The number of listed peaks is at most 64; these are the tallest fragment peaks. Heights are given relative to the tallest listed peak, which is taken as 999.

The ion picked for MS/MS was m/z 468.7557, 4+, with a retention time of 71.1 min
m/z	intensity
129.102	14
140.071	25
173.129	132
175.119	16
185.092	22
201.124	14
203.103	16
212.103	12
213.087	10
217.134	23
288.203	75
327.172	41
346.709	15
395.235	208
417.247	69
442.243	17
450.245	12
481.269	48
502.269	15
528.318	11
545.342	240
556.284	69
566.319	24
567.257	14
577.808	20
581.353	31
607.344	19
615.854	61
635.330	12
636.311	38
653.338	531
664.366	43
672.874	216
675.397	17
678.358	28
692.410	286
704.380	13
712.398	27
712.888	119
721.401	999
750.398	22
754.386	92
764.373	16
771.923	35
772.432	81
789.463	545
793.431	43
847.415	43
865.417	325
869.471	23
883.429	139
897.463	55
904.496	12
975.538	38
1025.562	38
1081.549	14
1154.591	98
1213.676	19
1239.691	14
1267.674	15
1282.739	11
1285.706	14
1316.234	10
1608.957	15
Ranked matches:
  SIETPNVRADPFKELR: confident, 99%
Molecular formula: C82H134N24O26 | Error: +1.9 ppm | Share of listed intensity explained: 74% | Bonds covered: 13 of 15 | Neutral mass: 1870.994 Da | Residues the ladder does not order: S1-I2, R8-A9
Peak labels: 721.401 y12++; 789.463 y6; 653.338 internal PNVRAD; 692.410 y5; 545.342 y4; 672.874 y11++; 395.235 y6++; 173.129 a2; 712.888 y12-NH3++; 772.432 y6-NH3; 288.203 y2; 417.247 y3; 615.854 y10++; 481.269 y12+++; 664.366 y11-NH3++; 771.923 y13++; 712.398 y12-H2O++; 566.319 y9++; 185.092 internal DP-CO; 1213.676 y10-NH3; 607.344 y10-NH3++; 442.243 internal VRAD; 175.119 y1; 346.709 y5++; 502.269 internal PFKE; 201.124 b2; 904.496 y7; 212.103 internal PN; 528.318 y4-NH3; 213.087 internal DP

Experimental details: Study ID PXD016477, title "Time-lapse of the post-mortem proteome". Biological source: Mus musculus. Conditions of this sample: strain: CBB6F1; material: mandible (dentary); genotype: wild type; treatment: post-mortem at 21 °C; time: 24 h post-mortem. Digested with trypsin. Recorded on Q Exactive.